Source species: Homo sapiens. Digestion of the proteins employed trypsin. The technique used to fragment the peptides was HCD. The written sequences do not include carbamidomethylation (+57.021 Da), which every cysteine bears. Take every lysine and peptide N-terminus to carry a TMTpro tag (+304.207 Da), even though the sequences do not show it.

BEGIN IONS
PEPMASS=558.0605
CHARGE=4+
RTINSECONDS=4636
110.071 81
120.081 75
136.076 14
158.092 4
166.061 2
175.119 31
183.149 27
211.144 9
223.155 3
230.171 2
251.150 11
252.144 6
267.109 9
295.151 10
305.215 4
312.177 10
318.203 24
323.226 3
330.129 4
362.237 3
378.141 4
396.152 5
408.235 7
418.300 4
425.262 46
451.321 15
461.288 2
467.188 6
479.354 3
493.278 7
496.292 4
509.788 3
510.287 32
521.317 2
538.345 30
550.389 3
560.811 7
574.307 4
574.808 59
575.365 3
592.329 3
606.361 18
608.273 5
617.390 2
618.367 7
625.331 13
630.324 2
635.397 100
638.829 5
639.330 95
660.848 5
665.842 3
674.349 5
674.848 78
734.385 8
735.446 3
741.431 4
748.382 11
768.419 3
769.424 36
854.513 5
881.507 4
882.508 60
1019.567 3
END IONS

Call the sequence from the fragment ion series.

The 4+ precursor ion, m/z 558.0605, has neutral mass 2228.213 Da.

Take water plus a proton (19.018) as the start and read the y series from the C-terminus:
y1 175.119: +156.101 = R
y2 312.177: +137.058 = H
y3 425.262: +113.085 = L/I
y4 538.345: +113.083 = L/I
y5 635.397: +97.052 = P
End of the y ladder to MH+: 1593.82 = an open gap

We read the b series from the N-terminus, starting from a proton (1.007):
b1 362.237: +361.230 = G with the terminal +304.21
b2 493.278: +131.041 = M
b3 606.361: +113.083 = L/I
b4 769.424: +163.063 = Y
b5 882.508: +113.084 = L/I
b6 1019.567: +137.059 = H

Across the two ladders, b 1019.567 to the complement of y 635.397: 575.26 = an open gap

What the steps support is GMLYLH{575.26}PLLHR; they leave the rest open. I and L are not distinguished.

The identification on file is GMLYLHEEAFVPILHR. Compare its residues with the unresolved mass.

575.26 = EEAFV (calculated 575.259)
The whole peptide comes to 2228.210 Da, against 2228.213 measured.

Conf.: secure
Fragment ions: imm(H) 110.071, imm(F) 120.081, imm(Y) 136.076, y1-17 158.092, y1 175.119, int. PI-28 183.149, int. PI 211.144, int. LH-28 223.155, int. LH 251.150, int. HE 267.109, y2-17 295.151, whole tag 305.215, y2 312.177, y5^2 318.203, int. EEA 330.129, b1 362.237, int. HEE-18 378.141, int. HEE 396.152, y3-17 408.235, y3 425.262, int. PILH 461.288, int. HEEA 467.188, b2 493.278, b6^2 510.287, y4-17 521.317, y4 538.345, b7^2 574.808, b3 606.361, y5-17 618.367, b8-18^2 630.324, y5 635.397, b8^2 639.330, b9-18^2 665.842, b9^2 674.848, a4 741.431, b10^2 748.382, b4 769.424, a5 854.513, b5 882.508, b6 1019.567